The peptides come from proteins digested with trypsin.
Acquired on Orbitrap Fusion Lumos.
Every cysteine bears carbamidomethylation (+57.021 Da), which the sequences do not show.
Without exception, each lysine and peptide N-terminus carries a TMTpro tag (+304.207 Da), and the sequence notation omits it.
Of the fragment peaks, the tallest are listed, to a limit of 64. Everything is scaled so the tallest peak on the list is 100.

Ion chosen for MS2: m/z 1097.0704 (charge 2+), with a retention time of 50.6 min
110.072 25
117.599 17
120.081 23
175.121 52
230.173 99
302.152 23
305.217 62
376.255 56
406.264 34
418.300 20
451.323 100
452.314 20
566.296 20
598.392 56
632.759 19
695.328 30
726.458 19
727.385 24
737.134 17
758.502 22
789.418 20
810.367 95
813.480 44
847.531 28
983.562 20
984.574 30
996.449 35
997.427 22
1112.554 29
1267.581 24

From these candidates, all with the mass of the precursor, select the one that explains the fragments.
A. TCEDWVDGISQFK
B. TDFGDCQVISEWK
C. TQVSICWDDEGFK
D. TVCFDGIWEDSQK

A

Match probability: 0.99
Assignments: y1+ at 451.323, y2+ at 598.392, y3+ at 726.458, y4+ at 813.480, b1+ at 406.264, b2+ at 566.296, b4+ at 810.367, b5+ at 996.449, imm. F at 120.081, tag ion at 305.217